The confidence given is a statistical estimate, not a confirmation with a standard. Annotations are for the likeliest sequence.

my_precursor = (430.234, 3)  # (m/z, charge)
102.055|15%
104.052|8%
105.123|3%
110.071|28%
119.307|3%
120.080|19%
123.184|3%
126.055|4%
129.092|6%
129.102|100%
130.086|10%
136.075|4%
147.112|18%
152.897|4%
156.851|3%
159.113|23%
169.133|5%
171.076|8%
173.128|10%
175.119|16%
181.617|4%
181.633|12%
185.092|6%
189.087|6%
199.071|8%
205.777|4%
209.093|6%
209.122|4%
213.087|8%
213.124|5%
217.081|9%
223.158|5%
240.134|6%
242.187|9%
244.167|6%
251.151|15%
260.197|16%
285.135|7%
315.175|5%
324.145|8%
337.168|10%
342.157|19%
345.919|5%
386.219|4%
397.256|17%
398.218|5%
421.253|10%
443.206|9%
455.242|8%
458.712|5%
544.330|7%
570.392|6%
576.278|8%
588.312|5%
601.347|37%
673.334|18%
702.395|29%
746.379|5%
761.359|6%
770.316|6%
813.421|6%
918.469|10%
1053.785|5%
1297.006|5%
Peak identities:
102.055,imm(E)
110.071,imm(H)
120.080,imm(F)
129.102,y1-H2O
130.086,y1-NH3
147.112,y1
242.187,b2
260.197,y2
342.157,internal-GFH
397.256,y3
398.218,internal-FHL
443.206,internal-TGFH
455.242,internal-GFHL
544.330,y4
588.312,y10(2+)
601.347,y5
702.395,y6
813.421,y7-H2O
918.469,y8
Candidate: LKESETGFHLK
Probability: 99%
Modifications: none
Matched intensity: 54%
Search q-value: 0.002
Observed mass: 1287.680 Da
Order not fixed by the main ion series: S4-E5

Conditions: The sample analysed here came from Arabidopsis thaliana. Experimental condition: genotype: DCS2 overexpression (YFP tag); treatment: immunoprecipitation bait DCS2 (YFP tag). The digestion used trypsin. The peptide ions were fragmented by HCD; the mass spectrometer was Orbitrap Fusion.